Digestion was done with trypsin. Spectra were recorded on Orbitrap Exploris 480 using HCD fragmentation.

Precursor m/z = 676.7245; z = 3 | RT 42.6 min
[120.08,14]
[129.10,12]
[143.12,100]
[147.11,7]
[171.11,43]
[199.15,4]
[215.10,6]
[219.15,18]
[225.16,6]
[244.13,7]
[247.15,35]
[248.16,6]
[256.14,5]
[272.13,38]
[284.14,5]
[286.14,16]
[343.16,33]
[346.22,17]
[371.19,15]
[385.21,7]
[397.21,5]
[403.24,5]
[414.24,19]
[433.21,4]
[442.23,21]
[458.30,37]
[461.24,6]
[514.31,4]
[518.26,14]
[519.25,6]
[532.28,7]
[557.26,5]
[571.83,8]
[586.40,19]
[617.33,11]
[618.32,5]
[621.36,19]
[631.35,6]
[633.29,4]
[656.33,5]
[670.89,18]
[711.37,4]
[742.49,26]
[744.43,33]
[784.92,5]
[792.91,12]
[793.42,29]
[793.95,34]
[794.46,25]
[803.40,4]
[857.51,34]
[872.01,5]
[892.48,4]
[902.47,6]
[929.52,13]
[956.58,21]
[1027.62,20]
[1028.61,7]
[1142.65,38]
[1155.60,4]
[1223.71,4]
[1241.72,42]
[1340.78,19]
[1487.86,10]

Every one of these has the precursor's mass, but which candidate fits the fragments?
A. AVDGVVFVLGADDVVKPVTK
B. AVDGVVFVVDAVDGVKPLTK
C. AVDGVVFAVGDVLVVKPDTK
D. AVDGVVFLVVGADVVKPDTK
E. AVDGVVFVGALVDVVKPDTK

Answer: B
Totals of matched b and y ions: 15 for A, 23 for B, 13 for C, 13 for D and 15 for E.

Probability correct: 99%
Annotated peaks: y(1) = 147.11; y(2) = 248.16; y(4) = 458.30; y(5) = 586.40; y(7) = 742.49; y(8) = 857.51; y(9) = 956.58; y(10) = 1027.62; y(10)^2+ = 514.31; y(11) = 1142.65; y(11)^2+ = 571.83; y(12) = 1241.72; y(12)^2+ = 621.36; y(13) = 1340.78; y(13)^2+ = 670.89; y(14) = 1487.86; y(14)^2+ = 744.43; y(17)^2+ = 872.01; y(18)^2+ = 929.52; b(2) = 171.11; b(3) = 286.14; b(4) = 343.16; b(5) = 442.23; y(1)-18 = 129.10; y(12)-18 = 1223.71; a(2) = 143.12; a(5) = 414.24; int. VV = 199.15; int. VD = 215.10; int. VF-28 = 219.15; int. VF = 247.15; int. VDG = 272.13; int. VVF = 346.22; int. VDGV = 371.19; int. VVDA = 385.21; int. GVVF = 403.24; int. FVVD = 461.24; immonium F = 120.08